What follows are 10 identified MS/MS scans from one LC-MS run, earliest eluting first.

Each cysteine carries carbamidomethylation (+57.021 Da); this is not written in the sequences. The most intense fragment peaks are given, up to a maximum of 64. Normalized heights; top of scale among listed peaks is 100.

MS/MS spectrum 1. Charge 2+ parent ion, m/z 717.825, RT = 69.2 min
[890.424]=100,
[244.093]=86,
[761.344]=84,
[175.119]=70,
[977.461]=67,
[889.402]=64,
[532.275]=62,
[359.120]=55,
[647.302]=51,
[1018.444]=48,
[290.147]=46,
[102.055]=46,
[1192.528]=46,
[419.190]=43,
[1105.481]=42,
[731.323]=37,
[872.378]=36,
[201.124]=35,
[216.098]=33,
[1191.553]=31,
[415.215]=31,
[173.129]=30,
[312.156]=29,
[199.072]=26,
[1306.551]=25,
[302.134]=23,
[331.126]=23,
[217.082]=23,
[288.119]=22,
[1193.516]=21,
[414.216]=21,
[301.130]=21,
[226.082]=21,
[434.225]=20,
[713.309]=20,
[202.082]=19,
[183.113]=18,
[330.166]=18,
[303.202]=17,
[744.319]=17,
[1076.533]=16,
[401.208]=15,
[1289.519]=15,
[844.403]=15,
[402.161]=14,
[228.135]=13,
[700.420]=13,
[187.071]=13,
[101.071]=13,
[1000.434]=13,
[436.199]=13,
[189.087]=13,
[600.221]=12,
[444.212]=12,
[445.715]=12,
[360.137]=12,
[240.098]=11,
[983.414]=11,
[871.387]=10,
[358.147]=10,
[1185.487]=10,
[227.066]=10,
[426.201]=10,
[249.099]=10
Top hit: NEDVSPMEVSAEK
Assignment confidence: very likely, 90%
Chemical formula: C58H95N15O25S; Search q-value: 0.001; Order taken from the database: N1-E2, P6-V9, S10-K13
Peak annotations: imm E at 102.055, a2 at 216.098, b2-H2O at 226.082, b2-NH3 at 227.066, b2 at 244.093, int. SAE at 288.119, int. DVS at 302.134, y3-NH3 at 330.166, a3 at 331.126, b3 at 359.120, y4 at 434.225, y8^2 at 445.715, y8 at 890.424, y9 at 977.461, b9-H2O at 983.414, y10 at 1076.533, y11 at 1191.553
Probably mixed in: LSEASGGEINSSEQNDLEDR, 3+, precursor 717.32. Ions: y1 at 175.119, b2 at 201.124, y2 at 290.147, y3 at 419.190, y4 at 532.275, y5 at 647.302, b8 at 731.323, y6 at 761.344, b9 at 844.403, y7 at 889.402, y8 at 1018.444, y9 at 1105.481, y11 at 1306.551

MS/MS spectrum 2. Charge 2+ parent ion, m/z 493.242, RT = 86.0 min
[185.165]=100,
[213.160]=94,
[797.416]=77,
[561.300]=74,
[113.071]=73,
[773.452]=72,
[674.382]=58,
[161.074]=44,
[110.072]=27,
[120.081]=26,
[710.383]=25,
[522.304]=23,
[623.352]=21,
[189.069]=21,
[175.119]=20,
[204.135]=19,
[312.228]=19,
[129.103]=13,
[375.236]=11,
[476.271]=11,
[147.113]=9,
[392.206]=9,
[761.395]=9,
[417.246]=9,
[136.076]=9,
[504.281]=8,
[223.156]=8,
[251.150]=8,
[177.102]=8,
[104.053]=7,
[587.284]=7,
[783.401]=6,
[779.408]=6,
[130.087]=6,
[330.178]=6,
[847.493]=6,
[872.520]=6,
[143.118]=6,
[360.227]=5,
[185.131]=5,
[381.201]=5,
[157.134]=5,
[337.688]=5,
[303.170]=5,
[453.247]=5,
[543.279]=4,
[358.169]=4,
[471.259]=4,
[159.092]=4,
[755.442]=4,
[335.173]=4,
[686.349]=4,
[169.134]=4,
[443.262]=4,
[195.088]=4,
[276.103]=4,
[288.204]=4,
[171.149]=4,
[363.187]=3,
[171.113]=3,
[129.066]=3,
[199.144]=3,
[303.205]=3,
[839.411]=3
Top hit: GMSSTFSLR
Assignment confidence: near certain, 99%
Chemical formula: C41H68N12O14S; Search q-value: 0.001; Order taken from the database: G1-M2
Peak annotations: imm M at 104.053, imm F at 120.081, a2 at 161.074, y1 at 175.119, b2 at 189.069, b3 at 276.103, y2 at 288.204, y3 at 375.236, y4 at 522.304, y5 at 623.352, y6 at 710.383, y7-H2O at 779.408, y7 at 797.416
Probably mixed in: IVVLGSGGVGK, 2+, precursor 493.31. Ions: y1 at 147.113, y2 at 204.135, b2 at 213.160, y3 at 303.205, b3 at 312.228, y4 at 360.227, y5 at 417.246, y6 at 504.281, y7 at 561.300, y8 at 674.382, y9 at 773.452, y10 at 872.520

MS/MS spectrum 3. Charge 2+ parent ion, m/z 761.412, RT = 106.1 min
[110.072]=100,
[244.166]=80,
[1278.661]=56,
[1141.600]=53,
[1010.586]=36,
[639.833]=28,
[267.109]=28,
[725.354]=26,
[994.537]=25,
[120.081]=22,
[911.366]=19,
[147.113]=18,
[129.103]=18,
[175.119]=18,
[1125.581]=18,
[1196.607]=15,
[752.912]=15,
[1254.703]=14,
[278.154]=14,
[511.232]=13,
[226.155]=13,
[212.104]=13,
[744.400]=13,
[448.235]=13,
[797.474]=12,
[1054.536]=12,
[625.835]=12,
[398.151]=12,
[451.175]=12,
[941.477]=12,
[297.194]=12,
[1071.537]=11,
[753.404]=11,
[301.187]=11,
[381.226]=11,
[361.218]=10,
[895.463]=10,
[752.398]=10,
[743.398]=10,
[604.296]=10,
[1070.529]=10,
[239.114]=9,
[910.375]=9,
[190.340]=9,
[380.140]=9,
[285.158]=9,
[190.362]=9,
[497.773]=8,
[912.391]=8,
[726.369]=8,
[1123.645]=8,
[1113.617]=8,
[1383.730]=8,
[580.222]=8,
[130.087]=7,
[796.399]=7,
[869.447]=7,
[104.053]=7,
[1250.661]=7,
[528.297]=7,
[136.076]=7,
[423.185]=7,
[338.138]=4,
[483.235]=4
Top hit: RENPLDAVVFHPK
Assignment confidence: near certain, 99%
Chemical formula: C69H108N20O19; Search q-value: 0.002; Order taken from the database: R1-D6
Peak annotations: imm H at 110.072, imm F at 120.081, y1-H2O at 129.103, y1-NH3 at 130.087, y1 at 147.113, y2-H2O at 226.155, y2 at 244.166, y3 at 381.226, b8^2 at 448.235, b9^2 at 497.773, y4 at 528.297, b11^2 at 639.833, b6 at 725.354, p-H2O^2 at 752.398, p-NH3^2 at 752.912, b7 at 796.399, y7 at 797.474, b8 at 895.463, b9 at 994.537, b10 at 1141.600, a11 at 1250.661, b11 at 1278.661
Probably mixed in: GPGLAAGQLYSYPAR, 2+, precursor 760.89. Ions: y1 at 175.119, b3 at 212.104, y7 at 869.447, y9 at 1054.536, y11 at 1196.607

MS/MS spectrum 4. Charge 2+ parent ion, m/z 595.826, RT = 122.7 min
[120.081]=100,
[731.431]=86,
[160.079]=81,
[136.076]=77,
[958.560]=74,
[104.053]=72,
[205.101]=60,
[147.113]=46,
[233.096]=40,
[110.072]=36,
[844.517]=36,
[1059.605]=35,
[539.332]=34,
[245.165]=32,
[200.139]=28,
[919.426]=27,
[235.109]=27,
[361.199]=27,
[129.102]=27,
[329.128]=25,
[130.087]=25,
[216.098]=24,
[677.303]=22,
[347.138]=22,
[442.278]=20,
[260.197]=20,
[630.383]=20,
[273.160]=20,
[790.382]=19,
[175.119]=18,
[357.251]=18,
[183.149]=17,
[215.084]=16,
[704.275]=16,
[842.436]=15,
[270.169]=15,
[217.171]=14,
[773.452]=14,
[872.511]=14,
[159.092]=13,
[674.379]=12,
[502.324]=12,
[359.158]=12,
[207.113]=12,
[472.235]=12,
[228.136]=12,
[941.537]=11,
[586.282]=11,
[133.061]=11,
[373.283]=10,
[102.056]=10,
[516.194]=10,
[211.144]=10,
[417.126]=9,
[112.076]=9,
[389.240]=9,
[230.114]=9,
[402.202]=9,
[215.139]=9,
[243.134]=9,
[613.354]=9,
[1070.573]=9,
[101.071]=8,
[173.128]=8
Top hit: MTNLTQELLK
Assignment confidence: near certain, 99%
Chemical formula: C51H91N13O17S; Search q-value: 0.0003; Order taken from the database: none
Peak annotations: imm Q at 101.071, imm E at 102.056, imm M at 104.053, y1-H2O at 129.102, y1-NH3 at 130.087, y1 at 147.113, a2 at 205.101, b2-H2O at 215.084, b2 at 233.096, y2 at 260.197, b3-H2O at 329.128, b3 at 347.138, int. TQE at 359.158, y3 at 373.283, y4 at 502.324, y5-NH3 at 613.354, y5 at 630.383, y6 at 731.431, y7 at 844.517, y8-NH3 at 941.537, y8 at 958.560, y9 at 1059.605

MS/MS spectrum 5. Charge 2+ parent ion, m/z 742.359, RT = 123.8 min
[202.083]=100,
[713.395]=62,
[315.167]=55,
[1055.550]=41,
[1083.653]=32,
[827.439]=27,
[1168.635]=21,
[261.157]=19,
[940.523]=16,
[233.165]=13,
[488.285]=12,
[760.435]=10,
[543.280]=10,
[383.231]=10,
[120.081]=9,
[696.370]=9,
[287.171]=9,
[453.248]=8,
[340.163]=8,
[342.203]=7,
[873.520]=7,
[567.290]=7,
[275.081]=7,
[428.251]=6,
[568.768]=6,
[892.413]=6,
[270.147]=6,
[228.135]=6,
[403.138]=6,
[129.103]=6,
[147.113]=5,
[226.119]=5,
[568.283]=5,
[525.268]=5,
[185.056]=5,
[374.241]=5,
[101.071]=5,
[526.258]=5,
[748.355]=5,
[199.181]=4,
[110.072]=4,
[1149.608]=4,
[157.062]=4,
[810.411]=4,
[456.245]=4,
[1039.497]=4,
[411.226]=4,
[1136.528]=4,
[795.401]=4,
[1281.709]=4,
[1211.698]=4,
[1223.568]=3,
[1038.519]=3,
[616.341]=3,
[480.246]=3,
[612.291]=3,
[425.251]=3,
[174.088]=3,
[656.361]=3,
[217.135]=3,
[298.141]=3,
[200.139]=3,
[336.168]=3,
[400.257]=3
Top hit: FISPFGSPVEEM(ox)K
Assignment confidence: very likely, 90%
Chemical formula: C68H102N14O21S; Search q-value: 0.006; Order taken from the database: F1-I2, G6-S7, P8-M12
Peak annotations: imm F at 120.081, y1-H2O at 129.103, y1 at 147.113, a2 at 233.165, b2 at 261.157, y10^2 at 568.768, y11^2 at 612.291, y6 at 748.355, y8 at 892.413, y9 at 1039.497, y10 at 1136.528, y11 at 1223.568

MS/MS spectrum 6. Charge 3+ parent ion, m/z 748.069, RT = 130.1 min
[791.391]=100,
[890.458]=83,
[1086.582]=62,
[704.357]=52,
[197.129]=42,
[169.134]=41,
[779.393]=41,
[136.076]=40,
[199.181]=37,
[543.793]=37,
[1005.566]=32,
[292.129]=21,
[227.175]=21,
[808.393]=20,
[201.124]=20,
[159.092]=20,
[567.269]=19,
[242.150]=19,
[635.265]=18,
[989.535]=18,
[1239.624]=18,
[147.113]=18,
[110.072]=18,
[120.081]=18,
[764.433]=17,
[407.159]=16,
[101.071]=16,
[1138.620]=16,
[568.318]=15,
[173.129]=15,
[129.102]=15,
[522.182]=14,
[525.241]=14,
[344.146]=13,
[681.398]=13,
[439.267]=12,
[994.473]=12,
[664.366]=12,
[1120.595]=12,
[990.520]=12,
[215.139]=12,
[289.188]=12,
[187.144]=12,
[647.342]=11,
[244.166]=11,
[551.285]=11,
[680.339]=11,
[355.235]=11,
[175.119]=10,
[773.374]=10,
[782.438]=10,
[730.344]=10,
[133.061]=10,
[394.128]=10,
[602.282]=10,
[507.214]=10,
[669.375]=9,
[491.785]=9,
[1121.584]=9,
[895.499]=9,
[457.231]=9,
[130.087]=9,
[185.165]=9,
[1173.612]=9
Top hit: ISNGPVLTLSSSPVVSGTQEAAK
Assignment confidence: near certain, 99%
Chemical formula: C96H164N26O35; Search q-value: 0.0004; Order taken from the database: I1-S2, N3-L7, L9-S11, T18-E20
Peak annotations: imm Q at 101.071, y1-H2O at 129.102, y1-NH3 at 130.087, y1 at 147.113, int. PV-CO at 169.134, a2 at 173.129, int. LT-CO at 187.144, int. PV at 197.129, b2 at 201.124, int. LT at 215.139, y3 at 289.188, y11^2 at 543.793, b6-NH3 at 551.285, y6 at 647.342, b7-NH3 at 664.366, b7 at 681.398, y7 at 704.357, b8-H2O at 764.433, y8-H2O at 773.374, b8 at 782.438, y8 at 791.391, y9 at 890.458, y10 at 989.535, y11 at 1086.582, b12-H2O at 1138.620, y12 at 1173.612

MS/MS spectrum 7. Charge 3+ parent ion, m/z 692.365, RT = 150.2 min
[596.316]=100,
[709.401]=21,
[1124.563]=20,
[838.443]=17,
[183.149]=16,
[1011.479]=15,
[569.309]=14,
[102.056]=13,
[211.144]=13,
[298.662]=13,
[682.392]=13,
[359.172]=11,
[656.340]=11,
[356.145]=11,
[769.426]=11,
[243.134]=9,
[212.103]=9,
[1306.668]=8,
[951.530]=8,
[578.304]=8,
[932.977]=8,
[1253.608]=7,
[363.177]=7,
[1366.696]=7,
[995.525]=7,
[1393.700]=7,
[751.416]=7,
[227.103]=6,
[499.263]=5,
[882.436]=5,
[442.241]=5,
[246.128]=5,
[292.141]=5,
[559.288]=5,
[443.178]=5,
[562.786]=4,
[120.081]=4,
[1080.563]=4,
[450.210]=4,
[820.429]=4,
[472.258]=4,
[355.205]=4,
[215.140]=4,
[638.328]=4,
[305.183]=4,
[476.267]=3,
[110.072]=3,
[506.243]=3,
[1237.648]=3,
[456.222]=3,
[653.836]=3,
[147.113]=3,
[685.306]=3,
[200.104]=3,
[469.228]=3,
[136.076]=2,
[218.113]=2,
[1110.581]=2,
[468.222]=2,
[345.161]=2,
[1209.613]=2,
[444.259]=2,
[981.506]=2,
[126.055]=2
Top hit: IPPNFISPEELEIPGHASK
Assignment confidence: near certain, 99%
Chemical formula: C95H147N23O29; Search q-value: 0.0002; Order taken from the database: P3-F5, A17-S18
Peak annotations: imm E at 102.056, imm H at 110.072, imm F at 120.081, y1 at 147.113, a2 at 183.149, b2 at 211.144, int. PN at 212.103, int. EL-CO at 215.140, int. PE at 227.103, int. EL at 243.134, int. PGH at 292.141, y6^2 at 298.662, y3 at 305.183, y7^2 at 355.205, int. PEE at 356.145, int. PNF at 359.172, int. PGHA at 363.177, y4 at 442.241, int. SPEE at 443.178, int. PGHAS at 450.210, int. PPNF at 456.222, int. PEEL at 469.228, int. PNFI at 472.258, y9^2 at 476.267, y5 at 499.263, int. PNFIS at 559.288, b5 at 569.309, y6-H2O at 578.304, y6 at 596.316, y12^2 at 653.836, int. PPNFIS at 656.340, b6 at 682.392, y7 at 709.401, b7-H2O at 751.416, b7 at 769.426, y8-H2O at 820.429, y8 at 838.443, y17^2 at 932.977, y9 at 951.530, y18^2 at 981.506, b9 at 995.525, y10 at 1080.563, b10 at 1124.563, y11 at 1209.613, b11 at 1237.648, y12 at 1306.668, b12 at 1366.696, y13 at 1393.700

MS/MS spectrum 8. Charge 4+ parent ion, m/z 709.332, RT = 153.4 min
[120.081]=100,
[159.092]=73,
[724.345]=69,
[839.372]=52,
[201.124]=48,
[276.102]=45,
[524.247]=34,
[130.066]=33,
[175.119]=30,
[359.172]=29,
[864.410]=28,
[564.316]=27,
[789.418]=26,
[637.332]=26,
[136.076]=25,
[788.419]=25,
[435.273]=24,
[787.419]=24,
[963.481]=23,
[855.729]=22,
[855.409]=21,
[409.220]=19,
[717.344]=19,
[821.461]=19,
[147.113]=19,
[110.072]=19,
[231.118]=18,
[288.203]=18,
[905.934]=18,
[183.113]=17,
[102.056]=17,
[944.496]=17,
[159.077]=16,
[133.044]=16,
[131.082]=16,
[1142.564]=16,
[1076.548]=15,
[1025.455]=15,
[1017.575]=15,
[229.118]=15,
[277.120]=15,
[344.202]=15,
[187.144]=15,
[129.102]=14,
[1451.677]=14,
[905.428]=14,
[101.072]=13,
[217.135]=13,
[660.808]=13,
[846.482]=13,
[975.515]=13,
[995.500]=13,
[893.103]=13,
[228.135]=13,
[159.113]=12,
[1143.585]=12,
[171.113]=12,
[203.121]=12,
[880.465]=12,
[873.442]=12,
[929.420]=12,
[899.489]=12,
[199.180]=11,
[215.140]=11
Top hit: EVFEQTTTHHQIPFNWDCEFIR
Assignment confidence: very likely, 90%
Chemical formula: C128H180N34O38S; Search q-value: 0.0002; Order taken from the database: E1-V2, F3-I12, P13-N15
Peak annotations: imm Q at 101.072, a1 at 102.056, imm H at 110.072, imm F at 120.081, imm C(cam) at 133.044, imm W at 159.092, y1 at 175.119, a2 at 201.124, b2 at 229.118, int. FE at 277.120, y2 at 288.203, int. PFN at 359.172, y3 at 435.273, y4 at 564.316, b11-H2O^2 at 660.808, b12-H2O^2 at 717.344, y5 at 724.345, y6 at 839.372, b15^2 at 905.428, b15^2+i at 905.934, y7 at 1025.455, b12 at 1451.677

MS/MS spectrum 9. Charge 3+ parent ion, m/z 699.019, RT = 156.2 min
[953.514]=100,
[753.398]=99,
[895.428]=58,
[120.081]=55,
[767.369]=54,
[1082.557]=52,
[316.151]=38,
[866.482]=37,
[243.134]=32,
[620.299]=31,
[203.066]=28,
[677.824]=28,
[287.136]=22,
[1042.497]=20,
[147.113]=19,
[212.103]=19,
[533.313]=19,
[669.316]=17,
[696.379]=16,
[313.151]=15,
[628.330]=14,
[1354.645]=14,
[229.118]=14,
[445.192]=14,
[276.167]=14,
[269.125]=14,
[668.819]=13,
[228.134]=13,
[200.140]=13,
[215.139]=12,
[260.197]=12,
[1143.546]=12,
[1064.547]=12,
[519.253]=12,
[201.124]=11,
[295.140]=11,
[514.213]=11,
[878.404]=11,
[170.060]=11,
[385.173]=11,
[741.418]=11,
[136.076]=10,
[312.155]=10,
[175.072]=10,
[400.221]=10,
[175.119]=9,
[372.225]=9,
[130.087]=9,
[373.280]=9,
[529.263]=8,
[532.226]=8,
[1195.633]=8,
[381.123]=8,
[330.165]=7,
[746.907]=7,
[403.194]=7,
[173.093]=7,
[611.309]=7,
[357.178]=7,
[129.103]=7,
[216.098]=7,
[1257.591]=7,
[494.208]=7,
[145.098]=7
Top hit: ATNIEVLPNTFQFTNETR
Assignment confidence: near certain, 99%
Chemical formula: C92H143N25O31; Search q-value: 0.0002; Order taken from the database: A1-T2, N15-E16
Peak annotations: imm F at 120.081, a2 at 145.098, b2 at 173.093, y1 at 175.119, b3-H2O at 269.125, y2 at 276.167, b3 at 287.136, int. PNT-H2O at 295.140, int. PNT at 313.151, int. NIE at 357.178, a4 at 372.225, b4 at 400.221, y4 at 519.253, b5 at 529.263, b6-NH3 at 611.309, y5 at 620.299, b6 at 628.330, y11-H2O^2 at 668.819, y11-NH3^2 at 669.316, y11^2 at 677.824, b7 at 741.418, y6 at 767.369, y7-NH3 at 878.404, y7 at 895.428, y8 at 1042.497, y9 at 1143.546, y10 at 1257.591, y11 at 1354.645

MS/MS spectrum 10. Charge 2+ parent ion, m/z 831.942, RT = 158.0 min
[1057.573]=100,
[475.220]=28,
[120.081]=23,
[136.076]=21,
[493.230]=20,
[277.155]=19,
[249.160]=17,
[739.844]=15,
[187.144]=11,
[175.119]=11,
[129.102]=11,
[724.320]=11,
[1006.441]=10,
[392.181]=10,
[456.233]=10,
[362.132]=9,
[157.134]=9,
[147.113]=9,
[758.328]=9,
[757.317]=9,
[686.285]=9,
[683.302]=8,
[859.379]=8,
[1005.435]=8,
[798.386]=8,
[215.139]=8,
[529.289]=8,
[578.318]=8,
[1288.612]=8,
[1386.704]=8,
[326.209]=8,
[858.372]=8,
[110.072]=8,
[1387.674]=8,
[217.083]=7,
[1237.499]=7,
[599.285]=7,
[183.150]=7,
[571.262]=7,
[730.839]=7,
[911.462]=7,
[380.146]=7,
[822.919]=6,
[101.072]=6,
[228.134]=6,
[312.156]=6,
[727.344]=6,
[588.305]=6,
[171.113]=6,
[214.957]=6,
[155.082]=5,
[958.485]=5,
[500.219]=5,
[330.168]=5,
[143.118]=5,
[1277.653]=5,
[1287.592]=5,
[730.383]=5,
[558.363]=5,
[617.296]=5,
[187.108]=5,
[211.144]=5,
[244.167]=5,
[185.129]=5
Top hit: LYDTIPCIEVQALK
Assignment confidence: very likely, 90%
Chemical formula: C75H123N17O23S; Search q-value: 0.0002; Order taken from the database: L1-Y2, P6-E9, V10-L13
Peak annotations: imm Q at 101.072, y1-H2O at 129.102, imm Y at 136.076, y1 at 147.113, a2 at 249.160, b2 at 277.155, int. DTI-H2O at 312.156, int. DTI at 330.168, int. YDT-H2O at 362.132, int. YDT at 380.146, b3 at 392.181, b4-H2O at 475.220, b4 at 493.230, int. PCIE at 500.219, y9^2 at 529.289, y5 at 558.363, b5-H2O at 588.305, int. PCIEV at 599.285, int. PCIEVQ at 727.344, b8-H2O at 958.485, y9 at 1057.573

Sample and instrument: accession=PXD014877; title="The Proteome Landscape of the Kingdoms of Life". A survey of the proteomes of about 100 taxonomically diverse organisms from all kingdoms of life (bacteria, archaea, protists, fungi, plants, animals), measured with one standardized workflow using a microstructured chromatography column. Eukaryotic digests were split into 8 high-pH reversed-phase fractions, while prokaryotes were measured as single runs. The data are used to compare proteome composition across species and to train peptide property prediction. Experimental condition: organism: Gallus gallus; fraction: high-pH fraction 7. The peptides result from digestion with trypsin. Acquisition: HCD on Q Exactive.